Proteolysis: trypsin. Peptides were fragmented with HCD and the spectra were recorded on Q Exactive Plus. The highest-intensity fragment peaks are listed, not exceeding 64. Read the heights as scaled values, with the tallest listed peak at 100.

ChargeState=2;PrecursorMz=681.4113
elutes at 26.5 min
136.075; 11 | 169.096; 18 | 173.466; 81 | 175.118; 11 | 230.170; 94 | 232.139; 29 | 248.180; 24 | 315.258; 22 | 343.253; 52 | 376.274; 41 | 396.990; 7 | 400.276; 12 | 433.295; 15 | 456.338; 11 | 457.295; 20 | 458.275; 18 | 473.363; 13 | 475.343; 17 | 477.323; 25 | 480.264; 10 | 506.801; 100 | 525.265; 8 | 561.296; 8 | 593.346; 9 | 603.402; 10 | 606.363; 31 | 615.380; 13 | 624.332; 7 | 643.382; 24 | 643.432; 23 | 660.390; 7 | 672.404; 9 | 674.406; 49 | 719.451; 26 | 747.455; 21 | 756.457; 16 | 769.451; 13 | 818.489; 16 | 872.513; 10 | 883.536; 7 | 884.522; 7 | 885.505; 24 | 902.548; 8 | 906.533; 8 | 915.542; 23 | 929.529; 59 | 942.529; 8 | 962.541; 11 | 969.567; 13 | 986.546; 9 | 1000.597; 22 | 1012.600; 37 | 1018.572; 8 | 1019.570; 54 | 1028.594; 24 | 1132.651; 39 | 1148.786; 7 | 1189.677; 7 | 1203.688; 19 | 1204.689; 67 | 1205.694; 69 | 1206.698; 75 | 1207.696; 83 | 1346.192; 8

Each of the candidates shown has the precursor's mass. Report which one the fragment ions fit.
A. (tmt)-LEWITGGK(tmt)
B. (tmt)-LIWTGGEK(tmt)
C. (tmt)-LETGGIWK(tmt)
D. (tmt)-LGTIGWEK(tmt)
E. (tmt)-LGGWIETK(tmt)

E
Matches (b and y ions) = 7 for A, 5 for B, 4 for C, 6 for D and 12 for E.

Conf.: 99%
Peak assignments:
376.274 → y1
477.323 → y2
606.363 → y3
719.451 → y4
962.541 → y6
1019.570 → y7
343.253 → b1
400.276 → b2
457.295 → b3
756.457 → b5
885.505 → b6
986.546 → b7
315.258 → a1
672.404 → prec-18^2+
230.170 → cleaved tag